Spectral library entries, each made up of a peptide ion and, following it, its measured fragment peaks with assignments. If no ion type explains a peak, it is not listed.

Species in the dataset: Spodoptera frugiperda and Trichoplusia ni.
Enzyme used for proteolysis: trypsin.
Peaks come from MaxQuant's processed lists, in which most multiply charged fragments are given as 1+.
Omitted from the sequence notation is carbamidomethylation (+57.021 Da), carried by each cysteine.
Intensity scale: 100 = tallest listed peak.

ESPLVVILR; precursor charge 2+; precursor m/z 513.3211
175.12|22 "y1"
183.15|33 "PL-CO internal"
185.09|7 "SP internal"
189.09|12 "a2"
199.07|7 "b2-H2O"
211.14|35 "PL internal"
286.14|10 "a3"
296.13|25 "b3-H2O"
401.29|25 "y3"
409.21|9 "b4-H2O"
500.36|76 "y4"
599.43|100 "y5"
712.51|38 "y6"
809.56|88 "y7"
How sure: 0.99

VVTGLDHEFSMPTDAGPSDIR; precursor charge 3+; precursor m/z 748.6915
120.08|1 "Imm-F"
159.08|1 "TG internal"
171.11|8 "GL internal"
171.15|32 "a2"
175.12|9 "y1"
181.10|4 "PT-H2O internal"
199.11|6 "PT internal"
199.14|15 "b2"
201.12|2 "VT internal"
288.20|66 "y2"
296.12|7 "PTD-H2O internal"
300.12|2 "PSD internal"
314.14|18 "PTD internal"
330.15|1 "MPT internal"
382.14|2 "DHE internal"
385.17|4 "PTDA internal"
403.23|2 "y3"
490.26|4 "y4"
505.75|1 "y10-H2O^2"
534.26|2 "b10-H2O^2"
587.32|30 "y5"
627.31|2 "y6-NH3"
644.34|55 "y6"
715.38|59 "y7"
722.38|7 "b7"
812.39|2 "y8-H2O"
823.44|1 "a8"
830.40|45 "y8"
851.42|18 "b8"
913.44|2 "y9-H2O"
931.45|37 "y9"
998.49|18 "b9"
1010.49|17 "y10-H2O"
1028.50|100 "y10"
1057.53|2 "a10"
1067.52|41 "b10-H2O"
1085.53|45 "b10"
1159.54|4 "y11"
1198.56|37 "b11-H2O"
1216.56|31 "b11"
1246.58|8 "y12"
1393.64|6 "y13"
1522.68|2 "y14"
2027.91|3 "y19-H2O"
2045.93|17 "y19"
How sure: 0.99

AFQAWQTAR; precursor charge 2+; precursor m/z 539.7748
120.08|22 "Imm-F"
155.08|2 "TA-H2O internal"
159.09|4 "Imm-W"
172.11|3 "QA-CO internal"
173.09|3 "TA internal"
175.12|11 "y1"
191.12|42 "a2"
200.10|4 "QA internal"
219.11|14 "b2"
246.16|5 "y2"
276.13|8 "FQ internal"
322.66|2 "y5-NH3^2"
330.18|1 "y3-NH3"
347.17|13 "b3"
347.21|10 "y3"
386.18|2 "QAW internal"
418.21|6 "b4"
430.72|1 "y7^2"
457.25|2 "y4-H2O"
458.24|4 "y4-NH3"
475.26|23 "y4"
644.32|3 "y5-NH3"
661.34|65 "y5"
714.37|1 "y6-H2O"
715.36|2 "y6-NH3"
732.38|100 "y6"
842.43|34 "y7-H2O"
843.41|23 "y7-NH3"
860.44|72 "y7"
990.48|2 "y8-NH3"
1007.50|1 "y8"
How sure: 0.99